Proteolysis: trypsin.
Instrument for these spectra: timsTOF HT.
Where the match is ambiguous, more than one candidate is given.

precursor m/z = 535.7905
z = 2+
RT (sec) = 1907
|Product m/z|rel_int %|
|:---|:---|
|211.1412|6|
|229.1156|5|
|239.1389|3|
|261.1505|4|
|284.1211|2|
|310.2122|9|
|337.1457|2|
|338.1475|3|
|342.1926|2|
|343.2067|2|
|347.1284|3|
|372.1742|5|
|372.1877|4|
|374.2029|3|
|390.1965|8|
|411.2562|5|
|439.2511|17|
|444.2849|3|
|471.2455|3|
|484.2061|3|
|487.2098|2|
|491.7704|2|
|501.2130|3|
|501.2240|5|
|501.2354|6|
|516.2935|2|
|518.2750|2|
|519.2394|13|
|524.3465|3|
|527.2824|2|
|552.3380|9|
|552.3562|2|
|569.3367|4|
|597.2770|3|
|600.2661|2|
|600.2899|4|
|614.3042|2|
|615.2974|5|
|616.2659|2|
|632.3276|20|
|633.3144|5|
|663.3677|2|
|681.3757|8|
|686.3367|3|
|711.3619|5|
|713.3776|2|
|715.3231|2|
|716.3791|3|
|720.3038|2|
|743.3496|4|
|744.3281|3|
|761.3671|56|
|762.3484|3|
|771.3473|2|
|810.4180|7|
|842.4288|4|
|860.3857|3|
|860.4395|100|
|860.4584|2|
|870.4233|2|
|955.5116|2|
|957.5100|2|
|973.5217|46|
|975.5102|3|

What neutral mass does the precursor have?
Neutral mass: 1069.566 Da; formula: (m/z − 1.00728) × 2.

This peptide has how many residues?
Peptide length = 9 residues.

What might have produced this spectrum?
1. PLVEIEENK 0.99

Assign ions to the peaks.
261.1505 -> y2, 390.1965 -> y3, 519.2394 -> y4, 632.3276 -> y5, 761.3671 -> y6, 860.4395 -> y7, 973.5217 -> y8, 211.1412 -> b2, 310.2122 -> b3, 439.2511 -> b4, 552.3380 -> b5, 681.3757 -> b6, 810.4180 -> b7, 372.1877 -> y3-H2O, 501.2354 -> y4-H2O, 614.3042 -> y5-H2O, 615.2974 -> y5-NH3, 743.3496 -> y6-H2O, 744.3281 -> y6-NH3, 842.4288 -> y7-H2O, 955.5116 -> y8-H2O, 663.3677 -> b6-H2O, 411.2562 -> a4, 524.3465 -> a5, 527.2824 -> precursor-NH3++, 229.1156 -> internal VE, 372.1742 -> internal EIE, 471.2455 -> internal VEIE

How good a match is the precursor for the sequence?
Calculated m/z 535.7900 implies an error of +0.8 ppm.

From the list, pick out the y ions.
y2, y3, y4, y5, y6, y7 and y8.